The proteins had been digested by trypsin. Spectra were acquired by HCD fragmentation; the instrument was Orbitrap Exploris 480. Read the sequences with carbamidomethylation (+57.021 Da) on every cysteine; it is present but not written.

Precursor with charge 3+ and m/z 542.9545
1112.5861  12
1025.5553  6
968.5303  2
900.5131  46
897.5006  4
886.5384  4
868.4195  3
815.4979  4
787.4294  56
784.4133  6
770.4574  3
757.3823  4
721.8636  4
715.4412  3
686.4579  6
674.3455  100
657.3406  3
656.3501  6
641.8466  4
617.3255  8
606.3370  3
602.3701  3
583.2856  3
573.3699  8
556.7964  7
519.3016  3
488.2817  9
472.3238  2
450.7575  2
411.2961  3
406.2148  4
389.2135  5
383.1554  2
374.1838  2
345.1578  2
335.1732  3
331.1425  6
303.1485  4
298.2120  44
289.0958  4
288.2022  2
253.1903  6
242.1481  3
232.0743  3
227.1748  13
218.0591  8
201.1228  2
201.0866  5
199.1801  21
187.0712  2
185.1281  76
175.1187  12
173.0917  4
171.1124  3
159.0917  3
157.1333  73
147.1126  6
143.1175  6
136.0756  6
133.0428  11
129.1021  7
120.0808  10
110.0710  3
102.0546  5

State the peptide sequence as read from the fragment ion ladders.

For the precursor at m/z 542.9545 in charge state 3+, the neutral mass is 1625.842 Da.

y series, reading in from the C-terminus, initial value water plus a proton (19.018):
y1 147.1126: +128.0948 = K
y3 335.1732: +188.0606 = a mass that would fit G + M, or S + T
y4 406.2148: +71.0416 = A
y5 519.3016: +113.0868 = L/I
y6 656.3501: +137.0485 = H
y7 784.4133: +128.0632 = Q
y8 897.5006: +113.0873 = L/I
y9 968.5303: +71.0297 = A
y10 1025.5553: +57.0250 = G
y11 1112.5861: +87.0308 = S
From the last y ion to the whole peptide (MH+): 514.26 = an unread stretch

The b ladder begins at 1.007 (a proton) and is read from the N-terminus:
b2 185.1281: +184.1208 = a mass that would fit A + L/I
b3 345.1578: +160.0297 = C(+57.02)

b 345.1578 plus y 1112.5861 differs from the neutral mass plus two protons by 170.11 = a mass that would fit A + V, or G + L/I

Putting the steps together: [184.1208]C[170.11]SGALQHLA[188.0606]K. This is not a full sequence. Mass does not tell L from I, so L stands for either.

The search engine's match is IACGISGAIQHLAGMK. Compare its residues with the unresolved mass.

- IA: calculated 184.121, observed 184.1208
- GI: calculated 170.106, observed 170.11
- GM: calculated 188.062, observed 188.0606
The peptide's calculated mass is 1625.838 Da.

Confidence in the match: confident, 99%
Fragment matches: b2 185.1281, a2 157.1333, y11 1112.5861, imm C(cam) 133.0428, y11++ 556.7964, y1-H2O 129.1021, y10 1025.5553, CGI internal 331.1425, y6 656.3501, y7 784.4133, y1 147.1126, ACG internal 289.0958, y14++ 721.8636, y8 897.5006, y15++ 757.3823, y4 406.2148, y13++ 641.8466, y3 335.1732, y5 519.3016, GAI internal 242.1481, imm H 110.0710, b3 345.1578, y9 968.5303